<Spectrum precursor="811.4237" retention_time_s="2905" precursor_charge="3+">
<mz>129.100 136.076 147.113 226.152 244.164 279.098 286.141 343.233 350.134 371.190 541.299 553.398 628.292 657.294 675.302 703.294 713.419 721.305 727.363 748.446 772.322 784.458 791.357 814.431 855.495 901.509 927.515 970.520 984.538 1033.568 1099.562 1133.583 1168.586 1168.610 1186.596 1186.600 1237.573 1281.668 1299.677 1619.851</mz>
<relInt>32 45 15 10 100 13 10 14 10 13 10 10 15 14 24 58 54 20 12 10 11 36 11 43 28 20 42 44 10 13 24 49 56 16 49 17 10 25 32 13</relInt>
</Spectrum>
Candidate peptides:
1) KVLENTEIGDSIYDAAGAELVPK - 0.99
Modifications: none; Elemental formula: C107H174N26O38; Mass error: +0.4 ppm; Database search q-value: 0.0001; Order not fixed by the main ion series: K1-E7, G17-L20
Ions assigned: 244.164 y2; 1168.586 b11-18; 713.419 y7; 1186.596 b11; 1133.583 y11; 136.076 Imm-Y; 970.520 y10; 814.431 b7; 927.515 b8; 784.458 y8; 1299.677 b12; 855.495 y9; 1281.668 b12-18; 1099.562 b10; 147.113 y1; 343.233 y3; 279.098 int YD; 371.190 int GAEL; 286.141 int IGD; 984.538 b9; 350.134 int YDA

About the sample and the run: The peptides come from proteins digested with trypsin.